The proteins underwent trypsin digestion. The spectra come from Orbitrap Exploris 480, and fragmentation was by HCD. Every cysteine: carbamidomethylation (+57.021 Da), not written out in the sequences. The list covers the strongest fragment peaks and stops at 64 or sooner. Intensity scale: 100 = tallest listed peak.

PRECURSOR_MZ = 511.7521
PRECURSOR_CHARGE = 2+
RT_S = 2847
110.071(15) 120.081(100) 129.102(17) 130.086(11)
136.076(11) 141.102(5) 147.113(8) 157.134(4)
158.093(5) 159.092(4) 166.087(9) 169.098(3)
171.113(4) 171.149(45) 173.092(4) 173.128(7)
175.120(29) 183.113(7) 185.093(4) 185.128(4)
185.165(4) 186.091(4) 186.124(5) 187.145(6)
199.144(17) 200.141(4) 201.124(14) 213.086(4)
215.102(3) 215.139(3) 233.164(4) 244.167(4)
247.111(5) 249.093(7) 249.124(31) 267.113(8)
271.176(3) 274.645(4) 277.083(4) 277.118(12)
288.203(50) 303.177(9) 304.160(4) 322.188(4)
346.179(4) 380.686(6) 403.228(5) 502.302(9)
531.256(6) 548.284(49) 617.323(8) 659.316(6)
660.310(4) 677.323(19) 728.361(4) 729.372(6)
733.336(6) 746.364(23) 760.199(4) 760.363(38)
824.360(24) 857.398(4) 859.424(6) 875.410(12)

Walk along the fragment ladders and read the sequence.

Neutral precursor mass: 1021.490 Da, from m/z 511.7521 at charge 2+.

With water plus a proton (19.018) as the starting point, the y ladder from the C-terminus reads:
y1 175.120: +156.102 = R
y2 304.160: +129.040 = E
y4 548.284: +244.124 = maybe F + P, or L/I + M; order not shown
y5 677.323: +129.039 = E
y6 824.360: +147.037 = M(+15.99)
Final y -> MH+: 198.14 = tentatively V + V

Beginning at a proton (1.007), read the b ions from the N-terminus:
b2 199.144: +198.137 = tentatively V + V
b3 346.179: +147.035 = M(+15.99)

Together the steps give (198.137 Da)M[Oxidation]E(244.124 Da)ER, with each open stretch written as its mass.

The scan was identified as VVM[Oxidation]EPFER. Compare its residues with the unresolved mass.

VV weighs 198.137, for the gap of 198.137.
PF weighs 244.121, for the gap of 244.124.
The whole peptide comes to 1021.490 Da, against 1021.490 measured.

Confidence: 99%
Assigned peaks: 175.120 -> y1+, 304.160 -> y2+, 548.284 -> y4+, 274.645 -> y4++, 677.323 -> y5+, 824.360 -> y6+, 199.144 -> b2+, 346.179 -> b3+, 158.093 -> y1-NH3+, 531.256 -> y4-NH3+, 659.316 -> y5-H2O+, 760.363 -> y6-CH4SO+, 171.149 -> a2+, 247.111 -> internal VM[Oxidation], 249.093 -> internal M[Oxidation]E-CO, 277.083 -> internal M[Oxidation]E, 120.081 -> immonium F
Further peaks fit a co-eluting peptide: FEEDVDIR (2+, m/z 511.74): 277.118 -> b2+, 288.203 -> y2+, 403.228 -> y3+, 617.323 -> y5+, 746.364 -> y6+, 875.410 -> y7+